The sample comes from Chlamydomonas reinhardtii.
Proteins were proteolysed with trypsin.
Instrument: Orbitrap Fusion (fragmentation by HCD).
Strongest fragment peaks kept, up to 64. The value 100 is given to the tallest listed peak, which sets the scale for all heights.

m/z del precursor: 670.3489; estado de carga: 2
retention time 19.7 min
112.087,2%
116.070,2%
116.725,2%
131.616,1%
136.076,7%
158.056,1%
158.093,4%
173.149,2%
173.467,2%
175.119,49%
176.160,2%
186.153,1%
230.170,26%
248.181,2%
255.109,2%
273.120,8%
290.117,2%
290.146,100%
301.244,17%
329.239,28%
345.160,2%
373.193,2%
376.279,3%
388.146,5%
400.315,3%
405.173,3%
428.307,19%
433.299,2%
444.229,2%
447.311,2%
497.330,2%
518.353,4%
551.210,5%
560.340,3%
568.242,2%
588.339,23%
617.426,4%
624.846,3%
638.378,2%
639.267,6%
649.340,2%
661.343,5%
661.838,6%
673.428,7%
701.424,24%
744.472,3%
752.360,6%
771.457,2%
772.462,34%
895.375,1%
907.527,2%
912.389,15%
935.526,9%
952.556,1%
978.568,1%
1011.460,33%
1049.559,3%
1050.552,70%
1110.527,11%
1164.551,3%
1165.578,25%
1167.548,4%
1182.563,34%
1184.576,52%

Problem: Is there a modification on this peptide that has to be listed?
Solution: Yes. Modification(s): a TMT 6/10/11-plex tag on the N-terminus and carbamidomethylation on C3.

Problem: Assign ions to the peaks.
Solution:
* 175.119 = y1 +R
* 290.146 = y2 +D
* 405.173 = y3 +D
* 568.242 = y4 +Y
* 752.360 = y6 +LA
* 912.389 = y7 +C[Carbamidomethyl]
* 1011.460 = y8 +V
* 329.239 = b1 +[TMT6plex]-V
* 428.307 = b2 +V
* 588.339 = b3 +C[Carbamidomethyl]
* 701.424 = b4 +L
* 772.462 = b5 +A
* 935.526 = b6 +Y
* 1050.552 = b7 +D
* 1165.578 = b8 +D
* 158.093 = y1-NH3
* 273.120 = y2-NH3
* 388.146 = y3-NH3
* 551.210 = y4-NH3
* 301.244 = a1
* 400.315 = a2
* 560.340 = a3
* 673.428 = a4
* 907.527 = a6
* 661.343 = parent-H2O^2+
* 661.838 = parent-NH3^2+
* 345.160 = internal C[Carbamidomethyl]LA
* 373.193 = internal VC[Carbamidomethyl]L
* 444.229 = internal VC[Carbamidomethyl]LA
* 112.087 = imm R-NH3
* 136.076 = imm Y
* 230.170 = cleaved tag

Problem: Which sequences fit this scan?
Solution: [TMT6plex]-VVC[Carbamidomethyl]LAYDDR
Confidence in the match: secure
Close rivals: none in contention

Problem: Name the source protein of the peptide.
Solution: Uncharacterized protein (CHLRE_08g362650v5, A0A2K3DGM1), residues 300 to 308; it is shared, with other genes numbering 1.

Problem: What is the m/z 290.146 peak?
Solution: m/z 290.146 represents y2, namely the last 2 residues (DR), charge 1+.